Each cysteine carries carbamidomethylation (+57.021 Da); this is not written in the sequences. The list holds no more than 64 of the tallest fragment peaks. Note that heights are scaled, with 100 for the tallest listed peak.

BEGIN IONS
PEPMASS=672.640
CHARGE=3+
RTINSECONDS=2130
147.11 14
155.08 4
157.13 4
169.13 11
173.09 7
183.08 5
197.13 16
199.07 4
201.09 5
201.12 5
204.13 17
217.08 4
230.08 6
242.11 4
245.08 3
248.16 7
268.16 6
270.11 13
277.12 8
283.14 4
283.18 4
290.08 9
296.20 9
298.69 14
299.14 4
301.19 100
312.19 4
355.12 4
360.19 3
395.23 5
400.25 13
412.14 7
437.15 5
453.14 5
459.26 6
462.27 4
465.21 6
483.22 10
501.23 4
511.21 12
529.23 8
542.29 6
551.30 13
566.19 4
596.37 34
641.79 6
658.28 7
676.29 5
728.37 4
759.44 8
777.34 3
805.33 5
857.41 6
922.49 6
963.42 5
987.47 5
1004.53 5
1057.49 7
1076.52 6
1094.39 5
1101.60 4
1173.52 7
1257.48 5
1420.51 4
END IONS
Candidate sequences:
1. EAGDGVFECEYYPVVPGK - 99%
Chemical formula: C91H130N20O30S | Theoretical neutral mass: 2014.8982 Da | Matched intensity: 69% | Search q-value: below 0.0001 | Species: Canis lupus | Neutral mass: 2014.898 Da
Ions assigned:
147.11,y1
204.13,y2
301.19,y3
400.25,y4
596.37,y6
298.69,y6 2+
759.44,y7
922.49,y8
201.09,b2
529.23,b6
676.29,b7
805.33,b8
1257.48,b11
283.18,y3-H2O
183.08,b2-H2O
355.12,b4-H2O
412.14,b5-H2O
511.21,b6-H2O
658.28,b7-H2O
173.09,a2
501.23,a6
777.34,a8
155.08,internal PG
169.13,internal PV-CO
197.13,internal PV
230.08,internal GDG
277.12,internal FE
290.08,internal EC
296.20,internal PVV
360.19,internal YPV
437.15,internal FEC
453.14,internal CEY
459.26,internal YPVV
566.19,internal FECE

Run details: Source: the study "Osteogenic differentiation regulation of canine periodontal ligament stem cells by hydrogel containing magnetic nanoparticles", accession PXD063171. Sample: Canis lupus lupus. Sample conditions: material: periodontal ligament stem cells. Digest: trypsin. Acquisition instrument: Q Exactive.